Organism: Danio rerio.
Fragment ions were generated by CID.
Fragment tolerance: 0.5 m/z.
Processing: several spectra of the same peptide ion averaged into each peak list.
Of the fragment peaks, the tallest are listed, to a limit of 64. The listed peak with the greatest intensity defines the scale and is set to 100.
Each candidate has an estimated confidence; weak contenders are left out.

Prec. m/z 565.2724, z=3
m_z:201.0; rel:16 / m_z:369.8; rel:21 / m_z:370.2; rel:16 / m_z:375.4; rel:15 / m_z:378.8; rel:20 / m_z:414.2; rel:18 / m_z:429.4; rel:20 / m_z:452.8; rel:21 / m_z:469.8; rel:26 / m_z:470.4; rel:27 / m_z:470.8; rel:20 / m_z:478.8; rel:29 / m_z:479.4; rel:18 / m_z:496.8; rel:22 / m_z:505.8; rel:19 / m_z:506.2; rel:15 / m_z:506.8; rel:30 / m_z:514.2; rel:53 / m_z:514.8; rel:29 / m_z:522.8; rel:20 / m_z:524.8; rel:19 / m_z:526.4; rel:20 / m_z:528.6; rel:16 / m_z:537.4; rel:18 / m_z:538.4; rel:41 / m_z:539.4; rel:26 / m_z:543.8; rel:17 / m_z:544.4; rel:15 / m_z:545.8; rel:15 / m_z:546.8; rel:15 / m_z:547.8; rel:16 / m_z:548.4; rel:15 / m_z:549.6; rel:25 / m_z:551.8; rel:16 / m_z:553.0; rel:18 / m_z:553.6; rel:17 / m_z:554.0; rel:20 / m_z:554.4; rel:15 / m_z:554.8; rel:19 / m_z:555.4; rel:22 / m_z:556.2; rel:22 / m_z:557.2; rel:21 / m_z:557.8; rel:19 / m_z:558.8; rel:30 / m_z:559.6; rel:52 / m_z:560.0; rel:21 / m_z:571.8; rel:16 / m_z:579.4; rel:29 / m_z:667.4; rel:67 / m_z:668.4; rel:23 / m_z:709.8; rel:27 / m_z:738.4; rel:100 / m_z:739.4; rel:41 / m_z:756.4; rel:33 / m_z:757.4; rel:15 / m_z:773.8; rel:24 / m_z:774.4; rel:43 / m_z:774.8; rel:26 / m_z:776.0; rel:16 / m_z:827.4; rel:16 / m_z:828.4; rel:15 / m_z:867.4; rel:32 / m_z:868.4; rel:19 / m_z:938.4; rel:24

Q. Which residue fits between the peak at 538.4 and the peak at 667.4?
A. A residue mass of 129.0, that of glutamate (E), matches the observed gap of 129.0.

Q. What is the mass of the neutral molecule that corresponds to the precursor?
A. It comes to 1692.795 Da, via (m/z − 1.00728) × 3.

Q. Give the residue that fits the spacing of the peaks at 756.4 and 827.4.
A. Peak-to-peak difference 71.0; matches alanine (A), residue mass 71.0.

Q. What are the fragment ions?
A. 369.8 = y6(2+) or b7-18(2+) | 375.4 = y3 | 378.8 = b7(2+) | 414.2 = b8(2+) | 469.8 = y8(2+) or b9-18(2+) | 478.8 = b9(2+) | 514.2 = b10(2+) | 538.4 = y4 | 559.6 = parent-18(3+) | 667.4 = y5 | 668.4 = y5 M+1 | 709.8 = b13(2+) | 738.4 = y6 | 739.4 = y6 M+1 | 756.4 = b7 | 757.4 = b7 M+1 | 774.4 = b14(2+) | 827.4 = b8 | 867.4 = y7 | 868.4 = y7 M+1 | 938.4 = y8

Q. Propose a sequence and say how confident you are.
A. GKQNQAEAEAEYVEK (99%)

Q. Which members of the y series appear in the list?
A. y3, y4, y5, y6, y7 and y8.